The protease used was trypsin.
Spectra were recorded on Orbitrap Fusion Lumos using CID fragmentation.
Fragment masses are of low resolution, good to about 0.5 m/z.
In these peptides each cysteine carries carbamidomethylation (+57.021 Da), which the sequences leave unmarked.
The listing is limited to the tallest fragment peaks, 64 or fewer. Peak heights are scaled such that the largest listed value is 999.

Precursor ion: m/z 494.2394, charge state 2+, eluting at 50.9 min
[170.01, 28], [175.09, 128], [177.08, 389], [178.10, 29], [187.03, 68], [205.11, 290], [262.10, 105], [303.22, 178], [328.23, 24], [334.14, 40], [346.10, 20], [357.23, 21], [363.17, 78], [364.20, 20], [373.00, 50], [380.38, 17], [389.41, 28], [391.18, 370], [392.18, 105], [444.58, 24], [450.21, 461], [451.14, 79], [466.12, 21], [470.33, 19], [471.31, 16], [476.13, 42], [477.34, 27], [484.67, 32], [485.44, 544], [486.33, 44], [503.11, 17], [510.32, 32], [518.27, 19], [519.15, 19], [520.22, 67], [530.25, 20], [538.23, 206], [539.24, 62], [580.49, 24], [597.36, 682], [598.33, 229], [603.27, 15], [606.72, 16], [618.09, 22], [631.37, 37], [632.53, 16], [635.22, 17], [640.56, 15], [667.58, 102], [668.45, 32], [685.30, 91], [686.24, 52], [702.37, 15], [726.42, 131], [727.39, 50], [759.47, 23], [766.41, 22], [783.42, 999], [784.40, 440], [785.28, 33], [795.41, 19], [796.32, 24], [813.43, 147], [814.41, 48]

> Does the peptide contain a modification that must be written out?
Negative.

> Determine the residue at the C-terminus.
Arginine (R).

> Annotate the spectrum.
175.09 y1+, 303.22 y2+, 450.21 y3+, 597.36 y4+, 726.42 y5+, 783.42 y6+, 205.11 b2+, 262.10 b3+, 391.18 b4+, 538.23 b5+, 685.30 b6+, 813.43 b7+, 766.41 y6-NH3+, 187.03 b2-H2O+, 520.22 b5-H2O+, 795.41 b7-H2O+, 796.32 b7-NH3+, 177.08 a2+, 363.17 a4+, 485.44 precursor-H2O++, 392.18 b4+ isotope, 451.14 y3+ isotope, 539.24 b5+ isotope, 598.33 y4+ isotope, 686.24 b6+ isotope, 727.39 y5+ isotope, 784.40 y6+ isotope, 814.41 b7+ isotope

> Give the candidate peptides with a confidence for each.
GFGEFFQR
Match probability: 99%

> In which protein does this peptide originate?
ParB-like N-terminal domain-containing protein (L860_06800, A0A9X5LTC9), residues 11 to 18.

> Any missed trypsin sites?
There are none.

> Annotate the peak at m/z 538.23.
The peak at m/z 538.23 comes from b5+, that is, the first 5 residues (GFGEF), charge 1+.